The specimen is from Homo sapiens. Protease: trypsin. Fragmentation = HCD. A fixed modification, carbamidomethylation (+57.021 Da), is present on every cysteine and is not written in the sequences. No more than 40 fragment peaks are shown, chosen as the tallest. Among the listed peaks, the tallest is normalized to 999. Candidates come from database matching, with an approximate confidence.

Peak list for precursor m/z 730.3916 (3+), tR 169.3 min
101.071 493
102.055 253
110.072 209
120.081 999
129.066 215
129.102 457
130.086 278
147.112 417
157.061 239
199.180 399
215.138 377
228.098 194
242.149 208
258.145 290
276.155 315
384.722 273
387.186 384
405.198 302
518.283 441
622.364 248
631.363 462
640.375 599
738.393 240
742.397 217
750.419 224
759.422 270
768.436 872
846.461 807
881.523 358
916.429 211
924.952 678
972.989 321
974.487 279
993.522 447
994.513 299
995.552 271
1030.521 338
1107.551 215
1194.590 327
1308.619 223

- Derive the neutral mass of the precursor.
  From (m/z − 1.00728) × 3 we get 2188.153 Da.

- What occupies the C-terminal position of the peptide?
  Lysine, symbol K.

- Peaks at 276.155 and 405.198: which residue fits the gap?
  Gap: 129.043 | Match: glutamate (E) | Residue mass: 129.043

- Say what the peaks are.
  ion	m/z
y1 +K	147.112
y2 +E	276.155
y3 +E	405.198
y4 +L	518.283
y5 +L	631.363
y6 +Q	759.422
y7 +S	846.461
y8 +F	993.522
y9 +N	1107.551
y10 +S	1194.590
y11 +N	1308.619
b5	640.375
b6 +Q	768.436
b6++	384.722
b7 +L	881.523
b8 +N	995.552
y1-H2O	129.102
y1-NH3	130.086
y2-H2O	258.145
y3-H2O	387.186
y6-NH3	742.397
b5-H2O	622.364
b6-H2O	750.419
a1	102.055
a2	215.138
internal IQ	242.149
Imm-Q	101.071
Imm-F	120.081

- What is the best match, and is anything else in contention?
  ELRIQQLNSNFSQLLEEK
Chance of being right: 99%

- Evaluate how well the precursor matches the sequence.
  From the calculated m/z, 730.3902, an error of +1.9 ppm follows.

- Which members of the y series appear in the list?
  y1, y2, y3, y4, y5, y6, y7, y8, y9, y10 and y11.

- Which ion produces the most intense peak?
  The ion Imm-F accounts for m/z 120.081: the immonium ion of phenylalanine.